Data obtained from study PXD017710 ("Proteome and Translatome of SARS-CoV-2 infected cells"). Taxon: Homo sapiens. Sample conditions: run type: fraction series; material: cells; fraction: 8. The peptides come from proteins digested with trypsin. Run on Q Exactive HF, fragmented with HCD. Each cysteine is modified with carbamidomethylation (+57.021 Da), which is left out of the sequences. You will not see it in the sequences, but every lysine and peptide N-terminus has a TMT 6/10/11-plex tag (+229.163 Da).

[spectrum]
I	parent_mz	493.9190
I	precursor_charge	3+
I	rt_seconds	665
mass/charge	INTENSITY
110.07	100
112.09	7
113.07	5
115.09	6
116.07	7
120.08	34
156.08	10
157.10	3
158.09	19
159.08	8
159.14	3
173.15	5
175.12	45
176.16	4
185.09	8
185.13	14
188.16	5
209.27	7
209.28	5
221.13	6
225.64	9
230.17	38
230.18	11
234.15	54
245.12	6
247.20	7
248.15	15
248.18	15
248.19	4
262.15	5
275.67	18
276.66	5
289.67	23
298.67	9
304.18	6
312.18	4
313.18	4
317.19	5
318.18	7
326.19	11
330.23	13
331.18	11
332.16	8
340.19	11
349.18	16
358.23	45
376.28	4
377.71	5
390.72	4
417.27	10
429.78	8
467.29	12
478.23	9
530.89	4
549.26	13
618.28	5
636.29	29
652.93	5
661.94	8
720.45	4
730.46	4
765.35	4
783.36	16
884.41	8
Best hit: QHTTFSAESSR (confidence 0.99)
PTMs: only the fixed ones
Calculated monoisotopic mass: 1478.7317 Da
Precursor mass error: +2.4 ppm
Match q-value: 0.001
Protein's organism: Homo sapiens
Residues whose order the peaks leave open: none
Fragment assignments: 110.07: imm(H); 112.09: imm(R-17); 120.08: imm(F); 158.09: y1-17; 159.08: int(SA); 175.12: y1; 230.17: intact tag; 245.12: y2-17; 248.15: b2(2+); 262.15: y2; 289.67: b3-18(2+); 298.67: b3(2+); 330.23: a1; 332.16: y3-17; 340.19: b4-18(2+); 349.18: y3; 358.23: b1; 467.29: a2; 478.23: y4; 549.26: y5; 618.28: y6-18; 636.29: y6; 765.35: y7-18; 783.36: y7; 884.41: y8